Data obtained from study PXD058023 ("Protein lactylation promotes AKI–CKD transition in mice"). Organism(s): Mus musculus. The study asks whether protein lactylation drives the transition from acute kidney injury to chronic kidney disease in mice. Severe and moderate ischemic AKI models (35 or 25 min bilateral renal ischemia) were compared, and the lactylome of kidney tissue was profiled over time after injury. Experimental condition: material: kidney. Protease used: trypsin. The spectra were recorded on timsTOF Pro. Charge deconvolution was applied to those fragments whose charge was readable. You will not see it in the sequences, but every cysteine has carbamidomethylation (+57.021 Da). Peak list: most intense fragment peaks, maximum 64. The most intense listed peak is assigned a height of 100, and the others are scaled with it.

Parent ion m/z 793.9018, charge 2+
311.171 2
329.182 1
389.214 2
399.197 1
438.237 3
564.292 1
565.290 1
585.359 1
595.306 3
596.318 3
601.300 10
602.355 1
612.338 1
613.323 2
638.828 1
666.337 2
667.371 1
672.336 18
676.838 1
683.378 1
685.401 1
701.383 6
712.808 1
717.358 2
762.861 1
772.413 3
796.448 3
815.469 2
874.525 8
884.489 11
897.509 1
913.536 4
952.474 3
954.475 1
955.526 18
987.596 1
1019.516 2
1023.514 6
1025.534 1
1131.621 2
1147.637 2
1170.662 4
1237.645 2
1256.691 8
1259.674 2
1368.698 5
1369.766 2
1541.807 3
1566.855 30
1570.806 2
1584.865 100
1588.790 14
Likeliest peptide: AFMK[+86.0368]ASSELFNQK
Assignment confidence: 40%
Runners-up: nothing close
Explained peaks: y3 = 389.214, b4 = 564.292, y8 = 952.474, y9 = 1023.514, y10 = 1237.645, y11 = 1368.698